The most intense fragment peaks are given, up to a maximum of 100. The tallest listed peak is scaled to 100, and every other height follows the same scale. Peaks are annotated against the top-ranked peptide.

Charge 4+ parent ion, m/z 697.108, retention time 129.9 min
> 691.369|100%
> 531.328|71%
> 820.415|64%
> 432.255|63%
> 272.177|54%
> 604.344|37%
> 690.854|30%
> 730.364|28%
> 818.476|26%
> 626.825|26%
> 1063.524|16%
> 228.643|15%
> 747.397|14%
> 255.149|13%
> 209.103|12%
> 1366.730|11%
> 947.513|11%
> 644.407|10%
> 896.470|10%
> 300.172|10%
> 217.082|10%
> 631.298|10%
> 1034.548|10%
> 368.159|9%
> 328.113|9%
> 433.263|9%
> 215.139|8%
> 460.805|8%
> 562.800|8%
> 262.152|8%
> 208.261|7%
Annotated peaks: 432.255 -> y4; 531.328 -> y5 +V; 644.407 -> y6 +I; 818.476 -> y8 +SS; 947.513 -> y9 +E; 209.103 -> b2 +AH; 631.298 -> b6; 730.364 -> b7 +V; 562.800 -> b11²⁺; 626.825 -> b12²⁺ +Q; 690.854 -> b13²⁺ +Q; 747.397 -> b14²⁺ +L; 217.082 -> internal-SE
First choice: AHIDGHVPSPLQQLSEEESSIVGTVR, probability 0.90
PTMs: none; Share of listed intensity explained: 44%; Backbone bonds with an ion: 12 of 25; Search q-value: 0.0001
Further peaks fit a co-eluting peptide: WLEGDKLITTLESGSVVSR, 3+, precursor 697.38. Ions: 262.152 -> y2; 300.172 -> b2; 604.344 -> y6; 691.369 -> y7; 820.415 -> y8; 1034.548 -> y10

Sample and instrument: The specimen is from Caenorhabditis elegans. Young adult worms sonicated in PTS buffer; biotinylated proteins enriched on streptavidin agarose; reduced, alkylated, trypsin digested, detergent removed, C18 desalted. Conditions of this sample: material: whole animals, neuronal proteins labelled by TurboID; genotype: pkc-1(nj3) loss of function; pan-neuronal TurboID; time: young adult; extract: streptavidin-enriched proteins, total peptides. The proteins underwent trypsin digestion. Acquisition details: instrument Q Exactive HF, fragmentation HCD.